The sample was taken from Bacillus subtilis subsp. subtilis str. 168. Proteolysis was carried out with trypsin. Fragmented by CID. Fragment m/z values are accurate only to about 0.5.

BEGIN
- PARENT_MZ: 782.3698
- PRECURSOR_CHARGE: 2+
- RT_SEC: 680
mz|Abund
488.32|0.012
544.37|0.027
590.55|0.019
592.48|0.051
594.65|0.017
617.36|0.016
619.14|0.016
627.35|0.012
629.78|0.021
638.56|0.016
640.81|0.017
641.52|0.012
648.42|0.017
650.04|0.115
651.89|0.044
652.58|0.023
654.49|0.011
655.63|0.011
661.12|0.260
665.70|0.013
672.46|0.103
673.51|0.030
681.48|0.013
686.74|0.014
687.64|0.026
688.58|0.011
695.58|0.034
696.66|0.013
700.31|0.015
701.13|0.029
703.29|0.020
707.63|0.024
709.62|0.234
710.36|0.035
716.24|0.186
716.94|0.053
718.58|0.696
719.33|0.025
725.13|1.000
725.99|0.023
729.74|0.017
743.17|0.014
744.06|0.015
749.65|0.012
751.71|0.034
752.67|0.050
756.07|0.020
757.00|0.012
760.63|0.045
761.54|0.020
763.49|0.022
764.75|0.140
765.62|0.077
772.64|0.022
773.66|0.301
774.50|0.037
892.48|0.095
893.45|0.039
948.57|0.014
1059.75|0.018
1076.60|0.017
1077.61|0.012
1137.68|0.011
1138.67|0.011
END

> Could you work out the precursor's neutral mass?
1562.725 Da, which is the difference m/z − 1.00728 multiplied by 2.

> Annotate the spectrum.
[(725.13, "y11++"), (773.66, "parent-H2O++"), (709.62, "b11++"), (672.46, "y5"), (892.48, "b7"), (893.45, "b7 M+1"), (673.51, "y5 M+1"), (763.49, "b6")]

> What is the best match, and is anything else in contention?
{"DSREQFEMRTHK": "99%"}

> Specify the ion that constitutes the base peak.
m/z 725.13 = y11++; the last 11 residues (SREQFEMRTHK), charge 2+.

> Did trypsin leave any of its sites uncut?
Count: 2. Location: after R3 and R9.